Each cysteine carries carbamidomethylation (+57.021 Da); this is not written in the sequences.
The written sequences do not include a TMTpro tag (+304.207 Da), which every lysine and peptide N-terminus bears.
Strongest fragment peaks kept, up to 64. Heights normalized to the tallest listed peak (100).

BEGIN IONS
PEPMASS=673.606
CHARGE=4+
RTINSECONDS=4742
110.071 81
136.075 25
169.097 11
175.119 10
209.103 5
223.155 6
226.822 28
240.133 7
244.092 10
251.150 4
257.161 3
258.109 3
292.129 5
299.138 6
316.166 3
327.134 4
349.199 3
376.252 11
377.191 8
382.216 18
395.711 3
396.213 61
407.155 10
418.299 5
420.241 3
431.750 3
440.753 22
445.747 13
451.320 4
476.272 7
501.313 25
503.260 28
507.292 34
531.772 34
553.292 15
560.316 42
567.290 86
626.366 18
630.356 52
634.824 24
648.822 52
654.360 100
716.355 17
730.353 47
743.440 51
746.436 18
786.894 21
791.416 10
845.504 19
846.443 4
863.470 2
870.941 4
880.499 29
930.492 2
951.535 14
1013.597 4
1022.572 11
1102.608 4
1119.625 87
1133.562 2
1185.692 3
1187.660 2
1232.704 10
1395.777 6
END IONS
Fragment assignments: y1 +R at 175.12; y5 at 501.31; y6 +E at 630.36; y7 +I at 743.44; y8 +H at 880.50; y8²⁺ at 440.75; y9 +A at 951.54; y9²⁺ at 476.27; y10 +A at 1022.57; y11 +P at 1119.63; y11²⁺ at 560.32; y12 +L at 1232.70; y13 +Y at 1395.78; b1 +A at 376.25; b2 +M at 507.29; b3 +F at 654.36; b4 +H at 791.42; b4²⁺ at 396.21; b5²⁺ +V at 445.75; b6²⁺ +D at 503.26; b7²⁺ +G at 531.77; b8 +A at 1133.56; b8²⁺ at 567.29; b9²⁺ +Y at 648.82; b10²⁺ +Y at 730.35; b11²⁺ +L at 786.89; b13²⁺ +PA at 870.94; y2-NH3 at 257.16; y8-NH3 at 863.47; y8-H2O²⁺ at 431.75; y11-NH3 at 1102.61; a3 at 626.37; PA internal at 169.10; AH internal at 209.10; HI-CO internal at 223.16; PAA internal at 240.13; DGA internal at 244.09; HI internal at 251.15; EGA internal at 258.11; GAY internal at 292.13; YY-CO internal at 299.14; YY internal at 327.13; PAAH internal at 377.19; DGAY internal at 407.16; imm(H) at 110.07; imm(Y) at 136.08
Ranking: {"AMFHVDGAYYLPAAHIEGAVVR": "99%"}
Modifications: only the fixed ones
Elemental formula: C118[13C]7H188N30[15N]2O32S
Calculated mass: 2690.3964 Da
Share of listed intensity explained: 86%
Bonds covered: 18 of 21
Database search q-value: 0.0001
Protein: Xanthine dehydrogenase, C-terminal subunit (xdhB, Q6MJY2)
Residues: 310-331

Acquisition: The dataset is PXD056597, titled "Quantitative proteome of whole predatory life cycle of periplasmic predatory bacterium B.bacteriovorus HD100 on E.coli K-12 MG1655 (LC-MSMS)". Organism(s): Bdellovibrio bacteriovorus HD100. Conditions of this sample: strain: HD100 and K-12 MG1655; material: cell pellet; genotype: wild type; medium: Ca/HEPES buffer. The digestion used trypsin. Instrument of acquisition: Orbitrap Fusion Lumos.